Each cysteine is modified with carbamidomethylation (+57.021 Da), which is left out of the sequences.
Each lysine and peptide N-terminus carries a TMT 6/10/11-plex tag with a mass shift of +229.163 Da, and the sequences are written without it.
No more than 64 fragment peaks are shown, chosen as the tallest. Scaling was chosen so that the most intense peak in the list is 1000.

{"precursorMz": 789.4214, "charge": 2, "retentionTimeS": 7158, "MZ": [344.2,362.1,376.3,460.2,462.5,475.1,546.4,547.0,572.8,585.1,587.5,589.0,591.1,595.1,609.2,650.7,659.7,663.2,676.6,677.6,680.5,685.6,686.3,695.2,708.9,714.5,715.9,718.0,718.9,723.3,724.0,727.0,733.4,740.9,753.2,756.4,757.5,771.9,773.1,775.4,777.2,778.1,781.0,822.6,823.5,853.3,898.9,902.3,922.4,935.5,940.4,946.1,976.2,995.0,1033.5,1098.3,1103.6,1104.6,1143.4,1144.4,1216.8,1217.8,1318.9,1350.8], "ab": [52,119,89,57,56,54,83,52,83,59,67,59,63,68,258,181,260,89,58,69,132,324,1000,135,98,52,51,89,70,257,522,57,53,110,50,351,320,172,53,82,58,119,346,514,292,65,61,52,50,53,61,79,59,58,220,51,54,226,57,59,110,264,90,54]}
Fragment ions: y4 362.1 | y6 +AL 546.4 | y8 +PI 756.4 | b3 +SYE 609.2 | b4 +N 723.3 | b5 +V 822.6 | b8 +PIA 1103.6 | b9 +L 1216.8 | b5 M+1 823.5
Candidate peptides:
1) SYENVPIALTAGN (firm, 99%)
Modified residues: only the fixed ones
Calculated monoisotopic mass: 1576.8300 Da
Precursor error: -1.1 ppm
Intensity explained: 23%
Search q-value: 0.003
Protein match: Calcium-binding protein 39 (PAPYR_3009, A0ABQ8UNK6)
Residues: 132-144
Neutral mass: 1576.828 Da
Termini: one end was not made by the enzyme

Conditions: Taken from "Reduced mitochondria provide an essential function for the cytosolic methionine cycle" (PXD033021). The sample originates from Paratrimastix pyriformis. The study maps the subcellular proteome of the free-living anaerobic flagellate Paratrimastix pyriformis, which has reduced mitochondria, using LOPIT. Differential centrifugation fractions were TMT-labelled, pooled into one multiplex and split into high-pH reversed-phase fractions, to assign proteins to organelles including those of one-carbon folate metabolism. Sample conditions: material: cells; tmt channels: differential centrifugation subcellular fractions (LOPIT). The proteins underwent trypsin digestion. MS2 spectra: CID, acquired on Orbitrap Fusion. Fragment masses are of low resolution, good to about 0.5 m/z.